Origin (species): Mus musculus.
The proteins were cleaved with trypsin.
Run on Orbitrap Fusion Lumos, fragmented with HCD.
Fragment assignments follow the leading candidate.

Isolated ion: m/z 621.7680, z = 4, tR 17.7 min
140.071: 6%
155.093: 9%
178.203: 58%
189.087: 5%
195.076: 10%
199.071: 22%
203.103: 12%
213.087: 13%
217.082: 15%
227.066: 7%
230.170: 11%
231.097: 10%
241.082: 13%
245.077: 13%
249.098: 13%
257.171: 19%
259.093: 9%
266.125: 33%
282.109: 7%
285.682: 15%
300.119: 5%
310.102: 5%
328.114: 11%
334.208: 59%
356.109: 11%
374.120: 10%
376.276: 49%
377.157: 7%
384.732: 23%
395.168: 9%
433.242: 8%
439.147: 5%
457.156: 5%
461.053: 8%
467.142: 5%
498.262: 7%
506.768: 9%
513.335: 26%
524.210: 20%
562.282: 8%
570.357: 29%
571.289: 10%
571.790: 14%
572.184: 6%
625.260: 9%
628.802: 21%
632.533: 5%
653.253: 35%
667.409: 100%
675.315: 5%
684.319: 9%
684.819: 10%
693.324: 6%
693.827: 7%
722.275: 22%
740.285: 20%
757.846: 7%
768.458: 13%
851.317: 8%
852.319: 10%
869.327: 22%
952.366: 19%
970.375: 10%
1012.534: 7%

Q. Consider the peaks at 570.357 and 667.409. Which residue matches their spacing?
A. The gap equals 97.052 and corresponds to proline (P), which has a residue mass of 97.053.

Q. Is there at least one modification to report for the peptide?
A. The answer is yes: a TMT 6/10/11-plex tag on K19.

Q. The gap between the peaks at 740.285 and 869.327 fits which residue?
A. Between the peaks lies a gap of 129.042, matching glutamate (E), for which the residue mass is 129.043.

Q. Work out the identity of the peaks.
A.
189.087 internal ES-CO
199.071 internal ES-H2O
203.103 internal ET-CO
213.087 internal ET-H2O
217.082 internal ES
227.066 internal ED-H2O
230.170 cleaved tag
231.097 internal ET
241.082 internal EE-H2O
245.077 internal ED
249.098 b(2)-NH3
257.171 y(2) 2+
259.093 internal EE
266.125 b(2)
285.682 y(3) 2+
334.208 y(4) 2+
356.109 internal EED-H2O
374.120 internal EED
376.276 y(1)
377.157 b(3)-H2O
384.732 y(5) 2+
395.168 b(3)
433.242 y(6)-H2O 2+
506.768 y(7) 2+
513.335 y(2)
524.210 b(4)
562.282 y(8)-H2O 2+
570.357 y(3)
571.289 y(8) 2+
625.260 a(5)
628.802 y(9) 2+
653.253 b(5)
667.409 y(4)
684.319 y(10)-H2O 2+
684.819 y(10)-H2O 2+ isotope
693.324 y(10) 2+
693.827 y(10) 2+ isotope
722.275 b(6)-H2O
740.285 b(6)
757.846 y(11) 2+
768.458 y(5)
851.317 b(7)-H2O
869.327 b(7)
952.366 b(8)-H2O
970.375 b(8)
1012.534 y(7)

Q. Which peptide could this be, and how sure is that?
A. HQEEESETEEDEEDTPGHK(tmt) - almost certain, 99%

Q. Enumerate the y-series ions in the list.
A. y1, y2, y3, y4, y5, y7, y8, y9, y10 and y11.